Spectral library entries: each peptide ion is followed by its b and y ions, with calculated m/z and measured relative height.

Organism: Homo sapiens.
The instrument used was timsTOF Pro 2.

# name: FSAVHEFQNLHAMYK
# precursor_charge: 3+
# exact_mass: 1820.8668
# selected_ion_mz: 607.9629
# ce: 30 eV
m/e  Rel. Int.  ion
405.213  453  b4+
441.217  745  y3+
502.753  1000  y8++
512.254  562  y4+
530.746  628  b9++
542.272  431  b5+
640.808  643  y10++
649.313  350  y5+
671.315  190  b6+
691.336  577  b12++
709.338  715  y11++
756.856  394  b13++
758.872  503  y12++
762.397  671  y6+
794.390  745  y13++
837.906  416  y14++
838.388  380  b14++
876.440  219  y7+
1060.485  401  b9+

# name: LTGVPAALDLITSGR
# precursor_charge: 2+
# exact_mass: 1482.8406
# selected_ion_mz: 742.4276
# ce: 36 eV
m/e  Rel. Int.  ion
272.160  1000  b3+
371.229  602  b4+
420.220  750  y4+
533.304  758  y5+
761.415  422  y7+
874.499  484  y8+
945.536  531  y9+
951.551  430  b10+
1016.573  336  y10+
1113.626  508  y11+

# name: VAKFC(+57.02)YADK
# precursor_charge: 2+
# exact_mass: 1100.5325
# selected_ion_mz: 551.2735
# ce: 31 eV
m/e  Rel. Int.  ion
333.177  275  y3+
496.240  385  y4+
656.271  317  y5+
769.370  200  b6+
803.339  1000  y6+
931.434  419  y7+
955.434  415  b8+
1002.471  249  y8+